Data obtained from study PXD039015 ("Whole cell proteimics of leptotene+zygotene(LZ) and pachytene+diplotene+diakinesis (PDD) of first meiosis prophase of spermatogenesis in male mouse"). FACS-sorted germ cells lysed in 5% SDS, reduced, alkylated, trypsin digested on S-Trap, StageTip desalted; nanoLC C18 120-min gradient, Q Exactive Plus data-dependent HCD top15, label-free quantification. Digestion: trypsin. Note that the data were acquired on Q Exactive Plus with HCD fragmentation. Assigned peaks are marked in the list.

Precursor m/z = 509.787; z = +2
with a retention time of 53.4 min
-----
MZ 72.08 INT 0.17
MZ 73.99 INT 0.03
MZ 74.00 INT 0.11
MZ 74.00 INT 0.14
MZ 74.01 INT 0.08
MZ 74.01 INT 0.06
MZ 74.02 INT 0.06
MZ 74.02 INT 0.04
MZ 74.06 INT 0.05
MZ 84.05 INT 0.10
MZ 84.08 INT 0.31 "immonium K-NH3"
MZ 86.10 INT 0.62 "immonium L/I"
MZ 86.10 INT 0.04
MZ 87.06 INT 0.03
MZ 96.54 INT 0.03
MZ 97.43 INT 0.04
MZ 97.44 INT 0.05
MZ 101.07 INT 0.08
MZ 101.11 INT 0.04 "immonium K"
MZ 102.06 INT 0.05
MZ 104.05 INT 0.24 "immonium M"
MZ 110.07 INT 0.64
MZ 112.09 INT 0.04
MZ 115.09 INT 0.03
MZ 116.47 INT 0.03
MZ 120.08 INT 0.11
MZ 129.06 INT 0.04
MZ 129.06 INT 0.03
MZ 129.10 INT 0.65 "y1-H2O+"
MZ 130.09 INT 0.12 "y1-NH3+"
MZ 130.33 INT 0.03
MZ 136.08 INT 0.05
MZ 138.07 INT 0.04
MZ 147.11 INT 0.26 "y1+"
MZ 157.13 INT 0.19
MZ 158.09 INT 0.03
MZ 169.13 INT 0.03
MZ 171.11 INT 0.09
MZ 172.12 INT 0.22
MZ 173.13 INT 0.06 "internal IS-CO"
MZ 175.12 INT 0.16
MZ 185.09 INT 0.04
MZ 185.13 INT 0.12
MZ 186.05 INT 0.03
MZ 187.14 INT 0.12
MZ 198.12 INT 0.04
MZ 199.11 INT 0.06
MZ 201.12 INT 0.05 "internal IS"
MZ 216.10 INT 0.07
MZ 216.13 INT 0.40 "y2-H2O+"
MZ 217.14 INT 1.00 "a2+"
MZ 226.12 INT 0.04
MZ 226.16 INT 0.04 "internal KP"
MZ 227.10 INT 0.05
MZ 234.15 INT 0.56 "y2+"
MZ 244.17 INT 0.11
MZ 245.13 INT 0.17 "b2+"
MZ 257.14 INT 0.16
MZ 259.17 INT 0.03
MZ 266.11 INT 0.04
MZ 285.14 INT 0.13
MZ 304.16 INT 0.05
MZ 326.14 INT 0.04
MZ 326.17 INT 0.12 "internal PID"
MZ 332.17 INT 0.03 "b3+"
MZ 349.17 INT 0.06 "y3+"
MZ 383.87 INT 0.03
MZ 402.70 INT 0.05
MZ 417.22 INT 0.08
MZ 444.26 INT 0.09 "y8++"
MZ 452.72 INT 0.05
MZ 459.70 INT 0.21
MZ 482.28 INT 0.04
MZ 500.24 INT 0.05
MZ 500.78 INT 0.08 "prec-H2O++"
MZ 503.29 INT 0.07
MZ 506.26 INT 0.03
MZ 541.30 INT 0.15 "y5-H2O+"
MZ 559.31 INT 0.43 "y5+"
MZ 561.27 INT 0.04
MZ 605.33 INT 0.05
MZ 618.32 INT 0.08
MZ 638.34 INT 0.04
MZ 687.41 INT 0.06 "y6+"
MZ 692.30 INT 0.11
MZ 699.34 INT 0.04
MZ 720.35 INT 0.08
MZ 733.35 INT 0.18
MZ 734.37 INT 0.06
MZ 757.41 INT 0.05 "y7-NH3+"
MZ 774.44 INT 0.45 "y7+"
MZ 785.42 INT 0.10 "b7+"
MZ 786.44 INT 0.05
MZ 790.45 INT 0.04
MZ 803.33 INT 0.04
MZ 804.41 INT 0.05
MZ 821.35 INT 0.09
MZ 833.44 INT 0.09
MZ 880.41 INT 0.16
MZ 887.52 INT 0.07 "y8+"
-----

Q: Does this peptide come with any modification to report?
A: Modifications to report: none.

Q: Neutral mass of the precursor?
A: The value is 1017.559 Da, the product of (m/z − 1.00728) and 2.

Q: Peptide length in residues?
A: A total of 9 residues.

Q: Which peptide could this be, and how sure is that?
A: MISKPIDSK (99%)

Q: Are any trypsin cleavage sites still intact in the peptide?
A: None present.

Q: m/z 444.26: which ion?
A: The ion at m/z 444.26 is y8++, corresponding to the last 8 residues (ISKPIDSK), charge 2+.

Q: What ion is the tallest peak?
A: That peak, m/z 217.14, is a2+: the first 2 residues (MI), charge 1+, minus CO.

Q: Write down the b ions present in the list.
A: b2, b3 and b7.